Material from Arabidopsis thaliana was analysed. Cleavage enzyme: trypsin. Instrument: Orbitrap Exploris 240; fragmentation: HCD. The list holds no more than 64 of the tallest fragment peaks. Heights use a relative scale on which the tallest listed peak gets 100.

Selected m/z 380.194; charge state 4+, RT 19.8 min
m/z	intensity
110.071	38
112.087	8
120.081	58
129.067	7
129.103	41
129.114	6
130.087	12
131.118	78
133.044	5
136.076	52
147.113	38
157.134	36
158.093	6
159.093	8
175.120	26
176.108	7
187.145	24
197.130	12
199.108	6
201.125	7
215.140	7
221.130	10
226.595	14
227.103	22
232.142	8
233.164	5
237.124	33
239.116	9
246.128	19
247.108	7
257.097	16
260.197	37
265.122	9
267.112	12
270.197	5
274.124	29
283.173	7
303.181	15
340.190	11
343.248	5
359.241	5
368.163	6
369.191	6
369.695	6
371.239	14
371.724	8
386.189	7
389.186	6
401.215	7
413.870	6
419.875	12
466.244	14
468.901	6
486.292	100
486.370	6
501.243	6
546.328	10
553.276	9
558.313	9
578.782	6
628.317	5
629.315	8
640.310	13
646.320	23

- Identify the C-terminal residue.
  R, that is, arginine.

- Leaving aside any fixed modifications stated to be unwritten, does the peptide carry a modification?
  No modification to report.

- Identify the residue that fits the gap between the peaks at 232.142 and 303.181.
  Gap: 71.039 | Match: alanine (A) | Residue mass: 71.037

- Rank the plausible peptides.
  IFTHEIHSSYAGR - confident, 99%

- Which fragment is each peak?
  {"120.081": "immonium F", "136.076": "immonium Y", "110.071": "immonium H", "175.120": "y1", "303.181": "y3", "466.244": "y4", "640.310": "y6", "419.875": "y11^3", "553.276": "y5", "629.315": "y11^2", "112.087": "immonium R-NH3", "232.142": "y2", "386.189": "y10^3", "501.243": "y9-H2O^2", "578.782": "y10^2", "158.093": "y1-NH3", "389.186": "y7^2", "468.901": "y12^3", "129.114": "immonium R", "628.317": "b5", "233.164": "a2"}